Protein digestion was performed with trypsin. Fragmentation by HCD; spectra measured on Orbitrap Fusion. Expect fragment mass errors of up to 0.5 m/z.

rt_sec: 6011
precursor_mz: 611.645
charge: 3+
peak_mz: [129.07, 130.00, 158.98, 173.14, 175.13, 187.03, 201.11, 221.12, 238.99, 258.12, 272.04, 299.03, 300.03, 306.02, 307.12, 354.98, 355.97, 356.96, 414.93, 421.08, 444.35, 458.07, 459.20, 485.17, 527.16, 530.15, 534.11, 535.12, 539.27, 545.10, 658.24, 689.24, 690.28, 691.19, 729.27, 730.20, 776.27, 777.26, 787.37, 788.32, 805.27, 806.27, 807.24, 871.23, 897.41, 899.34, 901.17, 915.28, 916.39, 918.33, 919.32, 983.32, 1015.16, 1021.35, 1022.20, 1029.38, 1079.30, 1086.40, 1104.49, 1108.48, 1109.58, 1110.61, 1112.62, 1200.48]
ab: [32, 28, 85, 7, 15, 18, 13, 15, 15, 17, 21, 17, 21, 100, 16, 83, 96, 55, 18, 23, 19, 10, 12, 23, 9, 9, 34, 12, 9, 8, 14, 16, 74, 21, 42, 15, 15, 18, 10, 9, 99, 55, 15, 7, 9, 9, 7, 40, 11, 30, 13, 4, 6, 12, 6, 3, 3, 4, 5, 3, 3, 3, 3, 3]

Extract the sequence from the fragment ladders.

The neutral mass of the precursor (m/z 611.645, 3+) is 1831.913 Da.

y ladder (C-terminus first), start = water + proton (19.018):
y1 175.13: +156.11 = R
y2 306.02: +130.89 = M
y3 421.08: +115.06 = D
y4 534.11: +113.03 = L/I
y(n) 690.28: +156.17 = a gap (could be R, or G + V, in either order)
y(n) 805.27: +114.99 = D
y(n) 918.33: +113.06 = L/I
y(n) 1104.49: +186.16 = W
What remains between the final y ion and the whole peptide (MH+)? 728.43 = an unassigned stretch

The b ladder begins at 1.007 (a proton) and is read from the N-terminus:
b(n) 545.10: +544.09 = an unassigned stretch
b(n) 658.24: +113.14 = L/I
b(n) 729.27: +71.03 = A
b(n) 915.28: +186.01 = W
b(n) 1200.48: +285.20 = a gap (could be E + R, or V + W, in either order)

Joining the ladders at b 1200.48 and y 690.28: 56.83 = G
Joining the ladders at b 1200.48 and y 534.11: 99.34 = V

The steps fix {544.09}LAWLDGVLDMR, where a mass stands for residues that they leave open. Each L may be isoleucine.

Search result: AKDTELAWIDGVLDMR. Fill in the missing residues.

The gap of 544.09 is AKDTE, calculated 544.249.
The peptide's calculated mass is 1831.914 Da.

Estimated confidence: almost certain, 98%
Matched peaks: 158.98 -> immonium W | 175.13 -> y1 | 306.02 -> y2 | 421.08 -> y3 | 458.07 -> b8^2 | 527.16 -> b5-H2O | 534.11 -> y4 | 535.12 -> y4 M+1 | 545.10 -> b5 | 658.24 -> b6 | 690.28 -> y6 | 691.19 -> y6 M+1 | 729.27 -> b7 | 730.20 -> b7 M+1 | 805.27 -> y7 | 806.27 -> y7 M+1 | 915.28 -> b8 | 916.39 -> b8 M+1 | 918.33 -> y8 | 919.32 -> y8 M+1 | 1086.40 -> y9-H2O | 1104.49 -> y9 | 1200.48 -> b11